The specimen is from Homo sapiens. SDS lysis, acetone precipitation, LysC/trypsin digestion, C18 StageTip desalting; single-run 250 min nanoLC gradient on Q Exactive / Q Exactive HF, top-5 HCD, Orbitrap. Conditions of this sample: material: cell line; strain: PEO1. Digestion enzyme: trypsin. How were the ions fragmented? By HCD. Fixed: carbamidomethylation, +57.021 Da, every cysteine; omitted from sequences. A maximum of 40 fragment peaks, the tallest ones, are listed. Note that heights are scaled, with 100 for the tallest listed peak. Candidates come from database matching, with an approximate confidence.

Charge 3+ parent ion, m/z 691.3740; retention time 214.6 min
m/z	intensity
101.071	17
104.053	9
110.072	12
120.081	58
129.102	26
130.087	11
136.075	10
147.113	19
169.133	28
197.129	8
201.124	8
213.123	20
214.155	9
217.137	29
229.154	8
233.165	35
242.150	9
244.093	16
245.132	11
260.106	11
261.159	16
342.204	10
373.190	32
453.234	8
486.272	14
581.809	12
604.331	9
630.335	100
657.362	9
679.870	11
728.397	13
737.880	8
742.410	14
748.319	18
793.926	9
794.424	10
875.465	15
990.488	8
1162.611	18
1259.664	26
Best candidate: IMQLLDVPPGEDKGGYVIK, high
Modifications: none
Molecular formula: C94H154N22O28S
Error: -1.1 ppm
Backbone bonds with an ion: 7 of 18
Protein match: Phenylalanine--tRNA ligase beta subunit (FARSB, Q9NSD9)
Matched peaks:
- 101.071: immonium Q
- 104.053: immonium M
- 129.102: y1-H2O
- 130.087: y1-NH3
- 136.075: immonium Y
- 147.113: y1
- 169.133: internal VP-CO
- 197.129: internal VP
- 214.155: internal QL-CO
- 217.137: a2
- 242.150: internal QL
- 245.132: b2
- 260.106: internal MQ
- 342.204: internal LLD
- 373.190: b3
- 486.272: b4
- 581.809: y11++
- 630.335: y12++
- 679.870: y13++
- 793.926: y15++
- 794.424: y15++ iso1
- 1162.611: y11
- 1259.664: y12